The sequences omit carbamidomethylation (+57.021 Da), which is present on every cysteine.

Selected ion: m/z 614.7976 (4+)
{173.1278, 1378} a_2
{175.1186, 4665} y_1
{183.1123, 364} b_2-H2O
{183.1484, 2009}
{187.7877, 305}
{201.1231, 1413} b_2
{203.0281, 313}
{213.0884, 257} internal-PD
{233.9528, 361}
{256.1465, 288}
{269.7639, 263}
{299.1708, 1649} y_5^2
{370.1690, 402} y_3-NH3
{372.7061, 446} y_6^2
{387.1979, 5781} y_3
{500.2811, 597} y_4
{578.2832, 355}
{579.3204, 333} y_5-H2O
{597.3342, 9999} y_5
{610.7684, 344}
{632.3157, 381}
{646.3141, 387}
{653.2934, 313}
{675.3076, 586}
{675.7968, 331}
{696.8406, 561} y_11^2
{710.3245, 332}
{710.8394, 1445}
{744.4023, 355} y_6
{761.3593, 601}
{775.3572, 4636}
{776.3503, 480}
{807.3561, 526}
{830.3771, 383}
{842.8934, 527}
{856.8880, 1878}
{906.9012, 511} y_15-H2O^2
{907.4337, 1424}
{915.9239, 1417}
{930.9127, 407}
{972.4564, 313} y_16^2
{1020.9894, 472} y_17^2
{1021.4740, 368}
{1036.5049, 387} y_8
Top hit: VTAGSPITAVENIEEYFPLPDR, carrying a calcium ion in place of two protons (+37.947 Da) at an undetermined site
Certainty: probable

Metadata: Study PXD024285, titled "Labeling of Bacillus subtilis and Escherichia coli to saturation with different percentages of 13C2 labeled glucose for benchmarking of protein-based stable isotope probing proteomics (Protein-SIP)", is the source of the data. Species in the dataset: Escherichia coli and Bacillus subtilis subsp. subtilis 6051-HGW. Experimental condition: strain: ATCC 6051; material: cells; medium: Bacillus minimal medium with glucose; treatment: glucose-2-13C labeling; dose: 0% 13C2 glucose (natural abundance). Proteins were subjected to digestion with trypsin. The measurements used Q Exactive Plus as the mass spectrometer and HCD for fragmentation.